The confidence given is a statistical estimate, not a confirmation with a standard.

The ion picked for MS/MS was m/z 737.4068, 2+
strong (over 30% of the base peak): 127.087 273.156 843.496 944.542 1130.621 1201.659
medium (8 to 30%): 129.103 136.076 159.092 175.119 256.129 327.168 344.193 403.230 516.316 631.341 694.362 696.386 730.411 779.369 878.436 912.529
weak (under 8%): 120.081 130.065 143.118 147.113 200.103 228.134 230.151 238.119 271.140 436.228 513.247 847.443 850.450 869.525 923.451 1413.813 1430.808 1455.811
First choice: TK[Carbamyl]AWTLVDIVER
Estimated probability: 0.85
Mods: carbamylation on K2; Calculated mass: 1472.7987 Da; Cleavages seen: 9 of 11; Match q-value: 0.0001; Source protein: Small ribosomal subunit protein uS17 (rpsQ, Q9HWE4); Taxon: Pseudomonas aeruginosa; Precursor neutral mass: 1472.799 Da; Order not fixed by the main ion series: T1-K2, V10-E11
Peak labels:
159.09,immonium W
175.12,y1
256.13,b2-NH3
273.16,b2
327.17,b3-NH3
344.19,b3
403.23,y3
513.25,b4-NH3
516.32,y4
631.34,y5
730.41,y6
843.50,y7
944.54,y8
1130.62,y9
1201.66,y10

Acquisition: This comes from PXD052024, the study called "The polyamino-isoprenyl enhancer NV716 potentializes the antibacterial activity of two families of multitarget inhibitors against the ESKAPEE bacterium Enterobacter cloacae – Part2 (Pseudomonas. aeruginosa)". Material from Pseudomonas aeruginosa BWHPSA046 was analysed. The sample: strain: PAO1; material: total cell lysate; extract: streptavidin enrichment of desthiobiotin-clicked proteins. Digest: trypsin. Measured on Q Exactive Plus. Fragments with a clear isotope pattern were recalculated as singly charged ions.